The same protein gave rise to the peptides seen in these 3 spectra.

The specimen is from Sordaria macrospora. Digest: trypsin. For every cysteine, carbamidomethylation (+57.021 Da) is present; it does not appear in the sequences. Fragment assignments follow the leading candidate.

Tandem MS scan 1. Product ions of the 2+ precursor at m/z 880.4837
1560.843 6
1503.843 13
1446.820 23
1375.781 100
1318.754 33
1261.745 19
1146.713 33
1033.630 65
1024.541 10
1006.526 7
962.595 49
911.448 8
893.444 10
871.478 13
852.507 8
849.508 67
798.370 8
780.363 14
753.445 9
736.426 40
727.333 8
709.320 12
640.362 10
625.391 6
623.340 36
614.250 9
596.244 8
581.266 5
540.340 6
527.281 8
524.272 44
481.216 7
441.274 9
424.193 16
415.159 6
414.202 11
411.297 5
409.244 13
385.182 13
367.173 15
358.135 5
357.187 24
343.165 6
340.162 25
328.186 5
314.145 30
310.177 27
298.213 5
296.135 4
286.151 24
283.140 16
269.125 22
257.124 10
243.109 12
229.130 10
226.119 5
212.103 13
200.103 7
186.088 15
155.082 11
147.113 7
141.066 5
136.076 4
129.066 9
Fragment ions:
mz,ion
147.113,y1+ +K
310.177,y2+ +Y
409.244,y3+ +V
524.272,y4+ +D
623.340,y5+ +V
736.426,y6+ +L
849.508,y7+ +L
962.595,y8+ +I
1033.630,y9+ +A
1146.713,y10+ +L
1261.745,y11+ +D
1318.754,y12+ +G
1375.781,y13+ +G
1446.820,y14+ +A
1503.843,y15+ +G
129.066,b2+ +AG
200.103,b3+ +A
257.124,b4+ +G
314.145,b5+ +G
385.182,b6+ +A
614.250,b9+ +GGD
727.333,b10+ +L
798.370,b11+ +A
1024.541,b13+ +IL
296.135,b5-H2O+
367.173,b6-H2O+
424.193,b7-H2O+
481.216,b8-H2O+
596.244,b9-H2O+
709.320,b10-H2O+
780.363,b11-H2O+
893.444,b12-H2O+
1006.526,b13-H2O+
229.130,a4+
286.151,a5+
357.187,a6+
871.478,p-H2O++
186.088,internal-GAG
243.109,internal-GAGG
298.213,internal-LAI
328.186,internal-LVD
411.297,internal-LAIL
441.274,internal-LLVD
136.076,Y immonium
Assignment: AGAGGAGGDLAILLVDVYK
ID confidence: 0.99
Other candidates: none

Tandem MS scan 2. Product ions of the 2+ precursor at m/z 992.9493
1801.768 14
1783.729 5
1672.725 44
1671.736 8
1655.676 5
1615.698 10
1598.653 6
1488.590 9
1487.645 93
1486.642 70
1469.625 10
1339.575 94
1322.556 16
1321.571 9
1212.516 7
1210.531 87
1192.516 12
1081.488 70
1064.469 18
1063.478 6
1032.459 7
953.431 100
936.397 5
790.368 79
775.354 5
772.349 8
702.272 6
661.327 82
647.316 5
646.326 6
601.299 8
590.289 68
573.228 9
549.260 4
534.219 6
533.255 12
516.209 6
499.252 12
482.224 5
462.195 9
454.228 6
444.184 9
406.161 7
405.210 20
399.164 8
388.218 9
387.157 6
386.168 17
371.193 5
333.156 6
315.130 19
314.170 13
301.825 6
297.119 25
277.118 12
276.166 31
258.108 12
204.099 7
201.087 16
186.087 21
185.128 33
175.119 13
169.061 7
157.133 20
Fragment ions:
mz,ion
175.119,y1+ +R
276.166,y2+ +T
405.210,y3+ +E
590.289,y5+ +GQ
661.327,y6+ +A
790.368,y7+ +E
953.431,y8+ +Y
1081.488,y9+ +Q
1210.531,y10+ +E
1339.575,y11+ +E
1486.642,y12+ +F
1671.736,y14+ +GQ
936.397,y16++ +AE
185.128,b2+ +IA
314.170,b3+ +E
371.193,b4+ +G
499.252,b5+ +Q
775.354,b7+ +FE
1032.459,b9+ +EQ
772.349,y7-H2O+
1063.478,y9-H2O+
1064.469,y9-NH3+
1192.516,y10-H2O+
1321.571,y11-H2O+
1322.556,y11-NH3+
1469.625,y12-NH3+
1783.729,y15-NH3+
482.224,b5-NH3+
157.133,a2+
186.087,internal-GQ
201.087,internal-AE
258.108,internal-EQ
277.118,internal-FE
297.119,internal-EGQ-H2O
315.130,internal-EGQ
333.156,internal-GQF
386.168,internal-AEGQ
406.161,internal-FEE
462.195,internal-EGQF
534.219,internal-QFEE
1487.645,y12+ isotope
Assignment: IAEGQFEEQYEAGQETR
ID confidence: 0.99
Other candidates: none

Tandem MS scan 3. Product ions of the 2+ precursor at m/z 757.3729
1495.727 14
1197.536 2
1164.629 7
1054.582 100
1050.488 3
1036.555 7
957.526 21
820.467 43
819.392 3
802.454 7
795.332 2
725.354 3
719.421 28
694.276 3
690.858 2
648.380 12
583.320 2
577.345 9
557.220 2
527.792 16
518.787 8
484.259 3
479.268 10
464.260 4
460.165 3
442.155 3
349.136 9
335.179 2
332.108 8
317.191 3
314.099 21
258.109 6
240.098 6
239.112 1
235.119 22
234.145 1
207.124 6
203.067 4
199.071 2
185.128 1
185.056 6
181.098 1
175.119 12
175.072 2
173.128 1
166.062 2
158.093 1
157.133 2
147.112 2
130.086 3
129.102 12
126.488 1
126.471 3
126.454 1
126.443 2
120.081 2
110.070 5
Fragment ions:
mz,ion
175.119,y1+ +R
317.191,y3+ +AA
464.260,y4+ +F
577.345,y5+ +L
648.380,y6+ +A
719.421,y7+ +A
820.467,y8+ +T
957.526,y9+ +H
479.268,y9++
1054.582,y10+ +P
527.792,y10++
203.067,b2+ +DS
332.108,b3+ +E
460.165,b4+ +Q
557.220,b5+ +P
694.276,b6+ +H
795.332,b7+ +T
1050.488,b10+ +AAL
1197.536,b11+ +F
158.093,y1-NH3+
802.454,y8-H2O+
1036.555,y10-H2O+
518.787,y10-H2O++
1164.629,y11-H2O+
583.320,y11-NH3++
690.858,y13-H2O++
185.056,b2-H2O+
314.099,b3-H2O+
442.155,b4-H2O+
175.072,a2+
157.133,internal-AL-CO
185.128,internal-AL
207.124,internal-PH-CO
235.119,internal-PH
239.112,internal-HT
240.098,internal-EQ-H2O
258.109,internal-EQ
110.070,H immonium
120.081,F immonium
Assignment: DSEQPHTAALFAAR
ID confidence: 0.99
Other candidates: none

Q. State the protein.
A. DUF410 domain protein (SMACR_07550, A0A8S8ZUD2).

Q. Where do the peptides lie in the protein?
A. IAEGQFEEQYEAGQETR (20-36), AGAGGAGGDLAILLVDVYK (65-83), DSEQPHTAALFAAR (177-190).

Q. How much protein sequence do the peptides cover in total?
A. Covered residues: 50/342 (15%).